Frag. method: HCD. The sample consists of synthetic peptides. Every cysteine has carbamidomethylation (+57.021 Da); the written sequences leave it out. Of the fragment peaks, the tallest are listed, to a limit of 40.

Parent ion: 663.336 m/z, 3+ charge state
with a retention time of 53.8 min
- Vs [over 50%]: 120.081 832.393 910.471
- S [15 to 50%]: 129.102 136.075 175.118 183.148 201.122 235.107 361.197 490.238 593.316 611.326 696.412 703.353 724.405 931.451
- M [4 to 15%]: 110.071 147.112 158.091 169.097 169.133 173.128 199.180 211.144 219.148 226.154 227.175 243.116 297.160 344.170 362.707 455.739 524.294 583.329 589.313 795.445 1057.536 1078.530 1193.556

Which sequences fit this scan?
* PRGAAASLADFVENVEWR: 99%

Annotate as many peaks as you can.
y1 (175.12); y2 (361.20); y3 (490.24); y4 (589.31); y5 (703.35); y6 (832.39); y7 (931.45); y8 (1078.53); y9 (1193.56); b6 (524.29); b7 (611.33); b8 (724.41); b8^2 (362.71); b9 (795.45); b10 (910.47); b10^2 (455.74); b11 (1057.54); y1-17 (158.09); y2-17 (344.17); b7-18 (593.32); b7-18^2 (297.16); a7 (583.33); a8 (696.41); int. SL-28 (173.13); int. SL (201.12); imm F (120.08)

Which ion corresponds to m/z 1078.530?
m/z 1078.530 is labelled y8, which refers to the last 8 residues (FVENVEWR), charge 1+.

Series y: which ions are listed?
y1, y2, y3, y4, y5, y6, y7, y8 and y9.

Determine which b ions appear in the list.
b6, b7, b8, b9, b10 and b11.